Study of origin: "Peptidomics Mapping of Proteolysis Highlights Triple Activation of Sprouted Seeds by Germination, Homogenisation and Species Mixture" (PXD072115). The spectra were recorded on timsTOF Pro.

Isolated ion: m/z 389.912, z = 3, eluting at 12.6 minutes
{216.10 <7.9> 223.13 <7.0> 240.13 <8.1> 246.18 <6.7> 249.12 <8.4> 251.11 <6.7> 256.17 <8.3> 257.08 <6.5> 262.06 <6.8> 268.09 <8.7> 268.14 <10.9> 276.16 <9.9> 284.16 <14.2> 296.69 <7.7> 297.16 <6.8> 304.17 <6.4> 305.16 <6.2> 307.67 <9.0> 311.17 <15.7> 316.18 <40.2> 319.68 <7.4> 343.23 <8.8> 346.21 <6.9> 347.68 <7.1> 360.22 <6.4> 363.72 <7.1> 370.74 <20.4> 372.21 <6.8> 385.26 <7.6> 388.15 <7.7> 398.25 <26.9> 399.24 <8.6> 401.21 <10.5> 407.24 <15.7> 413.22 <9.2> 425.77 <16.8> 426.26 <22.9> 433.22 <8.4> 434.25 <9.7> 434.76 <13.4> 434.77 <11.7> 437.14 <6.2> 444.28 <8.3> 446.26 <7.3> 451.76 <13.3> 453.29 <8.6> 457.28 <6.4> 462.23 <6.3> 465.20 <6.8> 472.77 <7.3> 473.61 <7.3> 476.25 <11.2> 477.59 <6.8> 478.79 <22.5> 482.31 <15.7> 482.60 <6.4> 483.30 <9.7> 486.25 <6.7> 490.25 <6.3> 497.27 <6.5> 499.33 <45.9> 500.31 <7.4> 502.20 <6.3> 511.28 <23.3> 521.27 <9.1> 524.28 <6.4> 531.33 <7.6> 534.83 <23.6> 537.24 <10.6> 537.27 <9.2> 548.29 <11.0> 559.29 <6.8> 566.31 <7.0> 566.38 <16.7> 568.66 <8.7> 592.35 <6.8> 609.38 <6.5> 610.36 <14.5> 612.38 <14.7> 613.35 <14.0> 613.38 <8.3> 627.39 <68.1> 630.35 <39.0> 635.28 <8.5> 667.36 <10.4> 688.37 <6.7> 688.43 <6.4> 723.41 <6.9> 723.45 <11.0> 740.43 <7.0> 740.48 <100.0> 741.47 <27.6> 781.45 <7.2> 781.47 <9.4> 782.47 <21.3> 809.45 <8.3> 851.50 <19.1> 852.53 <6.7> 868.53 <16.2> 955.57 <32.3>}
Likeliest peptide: VISQIQRPVK (near certain, 99%)
Modifications: none; Elemental formula: C52H94N16O14; Theoretical neutral mass: 1166.7135 Da; Matched intensity: 34%; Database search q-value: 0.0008; Termini: one end was not made by the enzyme
Annotated peaks: 740.48 -> y6, 627.39 -> y5, 499.33 -> y4, 955.57 -> y8, 398.25 -> internal-IQR, 534.83 -> y9^2, 426.26 -> y7-NH3^2, 370.74 -> y6^2, 851.50 -> y7-NH3, 868.53 -> y7, 482.31 -> y4-NH3, 610.36 -> y5-NH3, 434.77 -> y7^2, 723.45 -> y6-NH3, 343.23 -> y3, 246.18 -> y2